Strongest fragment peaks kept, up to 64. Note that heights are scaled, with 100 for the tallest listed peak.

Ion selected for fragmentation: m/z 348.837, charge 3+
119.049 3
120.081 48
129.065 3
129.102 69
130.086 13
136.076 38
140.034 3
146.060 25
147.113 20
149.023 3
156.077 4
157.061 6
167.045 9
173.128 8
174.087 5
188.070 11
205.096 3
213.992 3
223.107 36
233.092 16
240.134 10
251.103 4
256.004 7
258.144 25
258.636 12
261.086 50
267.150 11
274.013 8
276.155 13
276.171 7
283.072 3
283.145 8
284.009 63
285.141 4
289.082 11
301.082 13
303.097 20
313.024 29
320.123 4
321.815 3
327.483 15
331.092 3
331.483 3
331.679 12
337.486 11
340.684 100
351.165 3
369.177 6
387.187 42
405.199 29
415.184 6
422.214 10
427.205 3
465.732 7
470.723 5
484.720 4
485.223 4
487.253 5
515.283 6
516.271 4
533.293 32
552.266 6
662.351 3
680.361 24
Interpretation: NSYFKEEK (99%)
Modifications: none
Calculated monoisotopic mass: 1043.4924 Da
Backbone bonds with an ion: 7 of 7
Measured neutral mass: 1043.489 Da
Identified fragments:
119.049 3 ?
120.081 48 immonium F
129.065 3 ?
129.102 69 y1-H2O
130.086 13 y1-NH3
136.076 38 immonium Y
140.034 3 ?
146.060 25 ?
147.113 20 y1
149.023 3 ?
156.077 4 ?
157.061 6 ?
167.045 9 ?
173.128 8 ?
174.087 5 a2
188.070 11 ?
205.096 3 ?
213.992 3 ?
223.107 36 int. SY-CO
233.092 16 int. SY-H2O
240.134 10 ?
251.103 4 int. SY
256.004 7 ?
258.144 25 y2-H2O
258.636 12 y4-NH3++
261.086 50 ?
267.150 11 y4++
274.013 8 ?
276.155 13 y2
276.171 7 int. FK
283.072 3 ?
283.145 8 ?
284.009 63 ?
285.141 4 ?
289.082 11 ?
301.082 13 ?
303.097 20 ?
313.024 29 ?
320.123 4 ?
321.815 3 ?
327.483 15 ?
331.092 3 ?
331.483 3 ?
331.679 12 y5-H2O++
337.486 11 ?
340.684 100 y5++
351.165 3 ?
369.177 6 ?
387.187 42 y3-H2O
405.199 29 y3
415.184 6 ?
422.214 10 y6++
427.205 3 ?
465.732 7 y7++
470.723 5 ?
484.720 4 ?
485.223 4 ?
487.253 5 ?
515.283 6 y4-H2O
516.271 4 y4-NH3
533.293 32 y4
552.266 6 ?
662.351 3 y5-H2O
680.361 24 y5

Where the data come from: Material from Homo sapiens was analysed. Fragment ions were generated by HCD.